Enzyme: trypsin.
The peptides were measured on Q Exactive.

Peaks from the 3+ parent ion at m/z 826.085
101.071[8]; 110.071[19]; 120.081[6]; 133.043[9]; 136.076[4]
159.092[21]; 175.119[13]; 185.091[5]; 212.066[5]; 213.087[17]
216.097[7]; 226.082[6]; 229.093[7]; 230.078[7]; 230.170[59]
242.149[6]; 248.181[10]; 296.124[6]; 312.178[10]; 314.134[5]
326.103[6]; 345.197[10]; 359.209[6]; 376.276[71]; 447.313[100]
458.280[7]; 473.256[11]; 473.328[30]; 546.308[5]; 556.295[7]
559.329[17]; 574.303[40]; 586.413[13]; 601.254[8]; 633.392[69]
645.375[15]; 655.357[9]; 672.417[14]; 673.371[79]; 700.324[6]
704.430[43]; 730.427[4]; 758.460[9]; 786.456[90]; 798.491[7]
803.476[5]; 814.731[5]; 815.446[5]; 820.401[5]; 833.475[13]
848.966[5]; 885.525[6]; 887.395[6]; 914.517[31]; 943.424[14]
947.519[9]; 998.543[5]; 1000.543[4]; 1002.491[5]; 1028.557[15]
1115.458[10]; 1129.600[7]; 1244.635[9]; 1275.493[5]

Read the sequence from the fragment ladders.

At charge 3+, a precursor m/z of 826.085 gives a neutral mass of 2475.233 Da.

y series, read from the C-terminus, beginning at water plus a proton (19.018):
y1 376.276: +357.258 = K(+229.16)
y2 447.313: +71.037 = A
y3 633.392: +186.079 = W
y4 704.430: +71.038 = A
y5 833.475: +129.045 = E
y6 947.519: +114.044 = N
Gap from the last y ion to MH+: 1528.72 = a stretch of undetermined residues

b series, read from the N-terminus, starting from a proton (1.007):
b1 345.197: +344.190 = D with the terminal +229.16
b2 473.256: +128.059 = Q
b3 574.303: +101.047 = T
b4 673.371: +99.068 = V
b5 786.456: +113.085 = L/I
b6 914.517: +128.061 = Q
b7 1028.557: +114.040 = N
b8 1129.600: +101.043 = T
b9 1244.635: +115.035 = D

From b 1244.635, y 947.519 and the neutral mass: 285.09 = a stretch of undetermined residues

Combined: (+229.16)-DQTVLQNTD[285.09 Da]NEAWAK(+229.16). These steps give only the mass of each gap. Read L as L or I.

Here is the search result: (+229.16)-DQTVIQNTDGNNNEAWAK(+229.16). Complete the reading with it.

- GNN: calculated 285.107, observed 285.09
Peptide mass: 2475.240 Da (calculated).

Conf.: 99%
What each peak is:
101.071: imm Q
159.092: imm W
216.097: NT internal
229.093: NN internal
230.170: cleaved tag
242.149: IQ internal
345.197: b1
376.276: y1
447.313: y2
473.256: b2
546.308: a3
556.295: b3-H2O
574.303: b3
633.392: y3
645.375: a4
655.357: b4-H2O
673.371: b4
704.430: y4
758.460: a5
786.456: b5
833.475: y5
914.517: b6
947.519: y6
1028.557: b7
1129.600: b8
1244.635: b9